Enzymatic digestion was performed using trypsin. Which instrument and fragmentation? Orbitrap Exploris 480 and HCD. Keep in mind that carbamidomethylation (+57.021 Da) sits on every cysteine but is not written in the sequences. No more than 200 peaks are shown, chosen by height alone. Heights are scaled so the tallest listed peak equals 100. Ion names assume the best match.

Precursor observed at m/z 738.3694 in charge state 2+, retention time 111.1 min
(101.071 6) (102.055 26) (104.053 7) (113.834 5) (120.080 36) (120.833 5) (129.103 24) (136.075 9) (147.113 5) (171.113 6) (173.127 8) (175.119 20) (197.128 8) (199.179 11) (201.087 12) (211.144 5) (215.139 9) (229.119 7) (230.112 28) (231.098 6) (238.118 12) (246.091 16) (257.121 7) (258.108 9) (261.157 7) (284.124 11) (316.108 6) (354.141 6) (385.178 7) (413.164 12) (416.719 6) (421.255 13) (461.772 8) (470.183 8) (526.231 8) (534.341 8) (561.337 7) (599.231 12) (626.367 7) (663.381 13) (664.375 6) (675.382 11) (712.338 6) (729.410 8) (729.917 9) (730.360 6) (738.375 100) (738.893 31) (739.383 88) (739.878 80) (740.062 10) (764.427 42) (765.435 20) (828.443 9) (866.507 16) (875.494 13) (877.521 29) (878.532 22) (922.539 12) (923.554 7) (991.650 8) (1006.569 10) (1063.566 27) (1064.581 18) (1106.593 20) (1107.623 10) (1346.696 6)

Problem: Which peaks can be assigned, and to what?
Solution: 175.119 y1 +R, 421.255 y3 +FV, 534.341 y4 +L, 663.381 y5 +E, 764.427 y6 +T, 877.521 y7 +I, 1006.569 y8 +E, 1063.566 y9 +G, 284.124 b3 +[Gln->pyro-Glu]-QTA, 413.164 b4 +E, 470.183 b5 +G, 599.231 b6 +E, 1346.696 y12-H2O, 738.375 parent^2+, 258.108 internal AEG, 101.071 Imm-Q, 102.055 Imm-E, 120.080 Imm-F, 765.435 y6 isotope, 878.532 y7 isotope

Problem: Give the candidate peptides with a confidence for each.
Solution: [Gln->pyro-Glu]-QTAEGEITELFVR, probability 99%

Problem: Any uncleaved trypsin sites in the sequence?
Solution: There are none.

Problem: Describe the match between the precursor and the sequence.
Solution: The calculated value is m/z 738.3725, and the resulting error is -4.1 ppm.

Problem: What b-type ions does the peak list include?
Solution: b3, b4, b5 and b6.

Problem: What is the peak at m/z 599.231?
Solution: The peak at m/z 599.231 is assigned to b6, which represents the first 6 residues (QTAEGE), charge 1+.